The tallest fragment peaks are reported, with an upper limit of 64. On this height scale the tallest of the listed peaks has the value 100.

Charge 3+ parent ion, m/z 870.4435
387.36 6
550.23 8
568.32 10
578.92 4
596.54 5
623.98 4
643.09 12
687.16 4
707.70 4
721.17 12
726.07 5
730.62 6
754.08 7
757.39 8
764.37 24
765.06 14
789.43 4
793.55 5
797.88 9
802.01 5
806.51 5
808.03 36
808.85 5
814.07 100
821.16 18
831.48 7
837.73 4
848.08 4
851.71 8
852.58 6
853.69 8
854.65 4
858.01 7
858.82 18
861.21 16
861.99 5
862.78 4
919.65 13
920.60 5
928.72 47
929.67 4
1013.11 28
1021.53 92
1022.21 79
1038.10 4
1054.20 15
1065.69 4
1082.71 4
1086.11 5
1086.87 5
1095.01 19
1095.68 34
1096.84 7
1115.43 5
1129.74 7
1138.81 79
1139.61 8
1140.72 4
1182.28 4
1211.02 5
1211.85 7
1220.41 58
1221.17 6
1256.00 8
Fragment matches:
- 550.23: b5-H2O or y10++
- 568.32: b5
- 596.54: y5
- 643.09: y13++
- 721.17: y15++
- 764.37: y16++
- 814.07: y23+++
- 821.16: y17++
- 919.65: y19-H2O++
- 928.72: y19++
- 1021.53: y20++
- 1095.01: y21++
- 1138.81: y22++
- 1220.41: y23++
- 1256.00: y24++
First choice: VAYSFWNTLSGVGAGADTTDKHALK
Confidence: 0.90
Mods: none | Theoretical neutral mass: 2608.2922 Da | Matched intensity: 52% | Order not shown by the fragments: N7-T8, G11-V12, G13-D20, K21-K25

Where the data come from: Species listed for the study: Bathymodiolus thermophilus and Bathymodiolus azoricus. The sample: material: gill tissue. Cleaved with trypsin. Low-resolution MS/MS; allow 0.5 m/z on fragment masses.